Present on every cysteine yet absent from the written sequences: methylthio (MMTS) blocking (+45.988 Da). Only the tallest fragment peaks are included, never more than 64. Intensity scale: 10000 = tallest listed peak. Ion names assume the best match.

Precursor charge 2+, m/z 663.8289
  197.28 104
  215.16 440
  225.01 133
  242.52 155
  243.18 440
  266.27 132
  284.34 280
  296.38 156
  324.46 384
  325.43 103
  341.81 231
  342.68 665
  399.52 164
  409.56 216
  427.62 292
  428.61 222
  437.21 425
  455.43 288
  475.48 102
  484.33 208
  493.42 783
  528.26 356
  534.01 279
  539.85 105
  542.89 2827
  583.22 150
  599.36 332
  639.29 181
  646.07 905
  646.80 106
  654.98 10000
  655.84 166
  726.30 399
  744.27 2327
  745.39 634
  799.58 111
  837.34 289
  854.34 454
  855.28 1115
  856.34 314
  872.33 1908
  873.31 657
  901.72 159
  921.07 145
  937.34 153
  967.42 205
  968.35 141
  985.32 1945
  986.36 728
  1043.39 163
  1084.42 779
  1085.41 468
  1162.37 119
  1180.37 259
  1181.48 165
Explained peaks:
ion	m/z
parent-H2O++	654.98
y9++	542.89
y6	744.27
y8	985.32
y7	872.33
y7-NH3	855.28
y8++	493.42
y9	1084.42
y8 isotope	986.36
y7 isotope	873.31
y6 isotope	745.39
y9 isotope	1085.41
y7-H2O	854.34
a2	215.16
b2	243.18
b4-H2O	437.21
y6-H2O	726.30
y4	528.26
y10++	599.36
y7-NH3 isotope	856.34
b4	455.43
y2	284.34
b10	1180.37
y8-H2O	967.42
b10 isotope	1181.48
Possible identities: {"EIVIQSEEDHK": "near certain, 99%"}
Modifications: none; Theoretical neutral mass: 1325.6463 Da; Precursor error: -2.3 ppm; Cleavages seen: 8 of 10; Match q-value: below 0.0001; From protein: Myosin tail domain-containing protein (BEMITA_LOCUS10627, A0A9P0ADE7); Organism: Bemisia tabaci

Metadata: Source species: Bemisia tabaci. Recorded for this sample: material: whole adult insects; medium: cotton seedlings. Digestion of the proteins employed trypsin. Tandem mass spectra were obtained on LTQ Orbitrap Velos. MS2 resolution: low (0.5 m/z tolerance).